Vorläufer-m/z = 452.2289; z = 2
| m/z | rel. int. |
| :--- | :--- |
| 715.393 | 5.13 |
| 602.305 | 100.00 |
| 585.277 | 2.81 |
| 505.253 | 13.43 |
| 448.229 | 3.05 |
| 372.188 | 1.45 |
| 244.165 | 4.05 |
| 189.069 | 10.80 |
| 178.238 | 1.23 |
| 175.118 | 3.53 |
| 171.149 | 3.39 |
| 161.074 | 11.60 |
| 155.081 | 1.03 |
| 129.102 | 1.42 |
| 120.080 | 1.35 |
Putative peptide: GMLPGSWR
ID confidence: confident
Lower-ranked matches: none close
Modifications: none
Molecular formula: C40H62N12O10S
Monoisotopic mass: 902.4433 Da
Precursor error: -0.0 ppm
Intensity explained: 92%
Bonds covered: 5 of 7
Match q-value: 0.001
Protein: Dynein heavy chain, cytoplasmic (LOC113503403, A0A7E5WLB6)
Protein positions: 4458-4465
Organism: Trichoplusia ni
Neutral mass: 902.443 Da
Order not shown by the fragments: G1-M2, S6-W7
Annotated peaks: internal PG = 155.081, a(2) = 161.074, y(1) = 175.118, b(2) = 189.069, y(3) = 448.229, y(4) = 505.253, y(5)-NH3 = 585.277, y(5) = 602.305, y(6) = 715.393

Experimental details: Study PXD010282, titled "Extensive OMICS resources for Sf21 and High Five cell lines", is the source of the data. Species listed for the study: Spodoptera frugiperda and Trichoplusia ni. The sample: strain: High Five; material: cells; extract: tryptic peptides, high pH reversed-phase prefractionated; method: MaxQuant Andromeda peak list, HCD FTMS. Enzyme: trypsin. Processing: isotope clusters collapsed and converted to charge 1; other peaks left as measured.